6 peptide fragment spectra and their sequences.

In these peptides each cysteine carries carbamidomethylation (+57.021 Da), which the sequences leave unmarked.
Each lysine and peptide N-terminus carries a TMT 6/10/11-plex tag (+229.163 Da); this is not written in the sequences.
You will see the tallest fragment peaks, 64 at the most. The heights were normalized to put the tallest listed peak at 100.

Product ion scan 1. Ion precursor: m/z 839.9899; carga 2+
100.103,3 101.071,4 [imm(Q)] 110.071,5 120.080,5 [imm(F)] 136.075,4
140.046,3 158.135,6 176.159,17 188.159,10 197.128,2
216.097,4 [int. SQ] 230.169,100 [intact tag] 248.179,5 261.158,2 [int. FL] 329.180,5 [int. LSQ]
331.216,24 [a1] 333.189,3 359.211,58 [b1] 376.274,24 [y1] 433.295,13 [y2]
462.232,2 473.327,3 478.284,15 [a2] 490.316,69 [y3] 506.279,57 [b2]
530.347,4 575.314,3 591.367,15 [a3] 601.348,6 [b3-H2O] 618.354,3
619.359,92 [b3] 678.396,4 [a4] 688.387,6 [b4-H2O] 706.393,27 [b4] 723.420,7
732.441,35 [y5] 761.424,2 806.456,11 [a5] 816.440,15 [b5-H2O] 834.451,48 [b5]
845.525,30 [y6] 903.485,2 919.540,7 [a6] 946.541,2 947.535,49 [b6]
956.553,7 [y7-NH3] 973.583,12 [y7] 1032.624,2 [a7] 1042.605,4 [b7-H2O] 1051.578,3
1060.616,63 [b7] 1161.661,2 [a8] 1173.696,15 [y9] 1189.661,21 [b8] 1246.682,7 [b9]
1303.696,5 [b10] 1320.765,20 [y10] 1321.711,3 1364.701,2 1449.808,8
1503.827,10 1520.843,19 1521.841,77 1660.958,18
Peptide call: EFLSQLIEGGK (firm)
Mods: only the fixed ones | Calculated monoisotopic mass: 1677.9707 Da | Precursor mass error: -3.3 ppm | Species: Nematostella vectensis

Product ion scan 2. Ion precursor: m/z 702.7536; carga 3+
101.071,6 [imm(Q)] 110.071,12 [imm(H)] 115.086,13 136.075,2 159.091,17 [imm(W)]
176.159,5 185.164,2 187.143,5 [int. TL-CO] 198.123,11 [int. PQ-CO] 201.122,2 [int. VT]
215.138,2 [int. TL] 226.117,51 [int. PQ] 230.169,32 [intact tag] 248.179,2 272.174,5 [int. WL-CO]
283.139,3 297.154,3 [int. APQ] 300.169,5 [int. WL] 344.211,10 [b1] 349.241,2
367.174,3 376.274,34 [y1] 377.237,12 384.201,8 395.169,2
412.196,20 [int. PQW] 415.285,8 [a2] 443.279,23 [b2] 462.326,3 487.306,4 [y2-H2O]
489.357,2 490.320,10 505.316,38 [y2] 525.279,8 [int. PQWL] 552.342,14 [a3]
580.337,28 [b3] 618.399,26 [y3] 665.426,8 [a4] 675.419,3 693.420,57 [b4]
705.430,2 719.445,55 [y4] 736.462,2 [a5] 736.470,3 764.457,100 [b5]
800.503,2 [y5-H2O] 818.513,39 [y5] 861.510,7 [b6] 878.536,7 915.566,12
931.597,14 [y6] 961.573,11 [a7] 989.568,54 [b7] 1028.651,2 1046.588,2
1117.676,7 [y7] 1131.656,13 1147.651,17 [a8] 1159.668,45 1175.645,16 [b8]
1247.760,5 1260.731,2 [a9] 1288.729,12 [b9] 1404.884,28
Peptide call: NVHLAPQWLVTLEK (firm)
Mods: only the fixed ones | Calculated monoisotopic mass: 2105.2403 Da | Precursor mass error: -0.6 ppm

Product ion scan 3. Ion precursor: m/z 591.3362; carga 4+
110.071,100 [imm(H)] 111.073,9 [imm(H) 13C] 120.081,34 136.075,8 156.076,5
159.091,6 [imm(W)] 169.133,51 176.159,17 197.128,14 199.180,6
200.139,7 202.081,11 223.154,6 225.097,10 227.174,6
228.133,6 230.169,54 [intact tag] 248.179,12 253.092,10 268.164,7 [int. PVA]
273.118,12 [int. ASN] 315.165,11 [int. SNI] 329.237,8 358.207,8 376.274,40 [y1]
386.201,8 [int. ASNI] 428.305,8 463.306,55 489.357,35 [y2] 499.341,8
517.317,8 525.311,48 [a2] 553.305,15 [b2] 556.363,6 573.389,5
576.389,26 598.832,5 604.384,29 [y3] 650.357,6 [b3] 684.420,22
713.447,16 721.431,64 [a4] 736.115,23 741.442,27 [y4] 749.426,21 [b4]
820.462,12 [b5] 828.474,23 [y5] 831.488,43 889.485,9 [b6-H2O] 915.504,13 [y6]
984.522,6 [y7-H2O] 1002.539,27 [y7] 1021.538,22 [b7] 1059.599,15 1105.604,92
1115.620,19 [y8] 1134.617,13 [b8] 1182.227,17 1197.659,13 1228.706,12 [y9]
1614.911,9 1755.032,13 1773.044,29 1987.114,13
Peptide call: WHPVASNILLSSSHDLK (firm)
Mods: only the fixed ones | Calculated monoisotopic mass: 2361.3211 Da | Precursor mass error: -2.3 ppm | Species: Nematostella vectensis

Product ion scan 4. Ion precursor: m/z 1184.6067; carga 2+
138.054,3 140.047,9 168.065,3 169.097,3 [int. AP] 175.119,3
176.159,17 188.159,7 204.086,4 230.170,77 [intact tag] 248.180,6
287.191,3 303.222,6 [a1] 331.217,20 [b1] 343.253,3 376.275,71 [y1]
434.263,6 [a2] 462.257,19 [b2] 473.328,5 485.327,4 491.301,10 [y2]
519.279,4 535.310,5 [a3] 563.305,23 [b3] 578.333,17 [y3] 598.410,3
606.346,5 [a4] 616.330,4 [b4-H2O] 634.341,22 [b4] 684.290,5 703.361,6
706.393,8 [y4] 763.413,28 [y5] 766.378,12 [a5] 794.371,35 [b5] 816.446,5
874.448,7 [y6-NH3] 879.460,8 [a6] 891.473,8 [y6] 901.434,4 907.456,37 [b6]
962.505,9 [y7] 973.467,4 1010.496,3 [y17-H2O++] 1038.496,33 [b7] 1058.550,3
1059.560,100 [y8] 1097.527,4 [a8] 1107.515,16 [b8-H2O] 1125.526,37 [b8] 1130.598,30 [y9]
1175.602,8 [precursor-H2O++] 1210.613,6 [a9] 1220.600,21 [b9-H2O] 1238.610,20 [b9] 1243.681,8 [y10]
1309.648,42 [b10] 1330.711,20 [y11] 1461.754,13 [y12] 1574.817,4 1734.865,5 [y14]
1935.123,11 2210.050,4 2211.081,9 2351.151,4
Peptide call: TMTACLMSLAPAQGQSDK (firm)
Mods: only the fixed ones | Calculated monoisotopic mass: 2367.2002 Da | Precursor mass error: -0.6 ppm | Species: Nematostella vectensis

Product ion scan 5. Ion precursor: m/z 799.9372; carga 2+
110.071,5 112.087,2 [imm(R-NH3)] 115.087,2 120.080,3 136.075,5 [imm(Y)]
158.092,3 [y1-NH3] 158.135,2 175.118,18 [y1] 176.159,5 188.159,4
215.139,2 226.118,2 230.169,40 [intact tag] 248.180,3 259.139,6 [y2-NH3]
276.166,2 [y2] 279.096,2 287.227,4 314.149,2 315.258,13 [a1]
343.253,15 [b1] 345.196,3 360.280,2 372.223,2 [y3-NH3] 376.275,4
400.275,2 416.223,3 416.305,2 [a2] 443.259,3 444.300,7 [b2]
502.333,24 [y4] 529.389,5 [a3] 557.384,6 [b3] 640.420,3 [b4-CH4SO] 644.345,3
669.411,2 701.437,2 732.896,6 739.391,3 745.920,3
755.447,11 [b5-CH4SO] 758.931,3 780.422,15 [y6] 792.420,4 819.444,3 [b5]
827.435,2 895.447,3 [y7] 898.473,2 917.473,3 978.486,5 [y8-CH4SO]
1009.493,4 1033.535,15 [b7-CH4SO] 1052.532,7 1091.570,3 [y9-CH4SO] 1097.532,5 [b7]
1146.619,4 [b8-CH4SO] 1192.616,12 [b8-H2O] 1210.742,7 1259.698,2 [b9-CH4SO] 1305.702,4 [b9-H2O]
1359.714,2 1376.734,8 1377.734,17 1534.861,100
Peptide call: ITLM(+15.99)DYDLLTR (firm)
Mods: oxidation on M4 | Calculated monoisotopic mass: 1597.8588 Da | Precursor mass error: +0.6 ppm | Species: Nematostella vectensis

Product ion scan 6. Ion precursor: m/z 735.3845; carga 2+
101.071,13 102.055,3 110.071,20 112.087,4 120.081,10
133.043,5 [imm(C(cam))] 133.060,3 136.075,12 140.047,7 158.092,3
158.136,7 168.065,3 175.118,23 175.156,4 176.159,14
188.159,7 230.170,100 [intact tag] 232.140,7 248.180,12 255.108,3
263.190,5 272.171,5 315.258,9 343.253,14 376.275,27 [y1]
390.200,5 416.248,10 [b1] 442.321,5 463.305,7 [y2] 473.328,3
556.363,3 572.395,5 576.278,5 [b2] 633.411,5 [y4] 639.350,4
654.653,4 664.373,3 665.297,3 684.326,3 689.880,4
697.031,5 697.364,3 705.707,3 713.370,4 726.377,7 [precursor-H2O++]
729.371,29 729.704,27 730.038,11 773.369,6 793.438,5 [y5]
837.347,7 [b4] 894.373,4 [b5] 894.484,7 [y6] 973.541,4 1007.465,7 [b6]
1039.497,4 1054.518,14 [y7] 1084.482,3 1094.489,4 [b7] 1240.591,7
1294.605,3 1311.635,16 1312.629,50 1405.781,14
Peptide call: WCTCGLSK (firm)
Mods: only the fixed ones | Calculated monoisotopic mass: 1468.7572 Da | Precursor mass error: -1.9 ppm | Species: Nematostella vectensis

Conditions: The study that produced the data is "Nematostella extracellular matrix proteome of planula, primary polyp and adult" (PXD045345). Origin (species): Nematostella vectensis. Peptides were produced with trypsin as the protease. The instrument was Q Exactive.